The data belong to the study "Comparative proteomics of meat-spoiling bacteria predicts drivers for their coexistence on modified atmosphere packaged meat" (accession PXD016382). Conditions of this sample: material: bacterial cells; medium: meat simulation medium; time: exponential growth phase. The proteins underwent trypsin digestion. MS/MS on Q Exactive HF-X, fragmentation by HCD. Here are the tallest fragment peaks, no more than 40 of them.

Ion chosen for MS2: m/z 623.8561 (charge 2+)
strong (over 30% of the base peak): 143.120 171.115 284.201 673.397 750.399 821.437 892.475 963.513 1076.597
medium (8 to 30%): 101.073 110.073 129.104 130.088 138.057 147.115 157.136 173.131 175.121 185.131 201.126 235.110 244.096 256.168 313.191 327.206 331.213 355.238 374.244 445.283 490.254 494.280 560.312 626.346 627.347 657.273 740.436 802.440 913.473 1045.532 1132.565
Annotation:
  175.121 y1
  331.213 y3
  494.280 y4
  750.399 y6
  821.437 y7
  892.475 y8
  963.513 y9
  1076.597 y10
  171.115 b2
  284.201 b3
  355.238 b4
  143.120 a2
  157.136 IA-CO internal
  185.131 IA internal
  256.168 IAA internal
  327.206 IAAA internal
  101.073 Imm-Q
Putative peptide: AVIAAAQQYGVR
Confidence: very high
PTMs: none
Formula: C55H91N17O16
Mass error: +11.8 ppm
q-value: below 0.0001
Source protein: Shikimate dehydrogenase (NADP(+)) (aroE, A0AB35G0D1)
Order not fixed by the main ion series: A1-V2, G10-V11
Probable second peptide in the scan: LSDQELDANIK/2 at m/z 623.33, with y1 147.115, b2 201.126, y3 374.244, y4 445.283, y5 560.312, y6 673.397, y7 802.440, y9 1045.532, y10 1132.565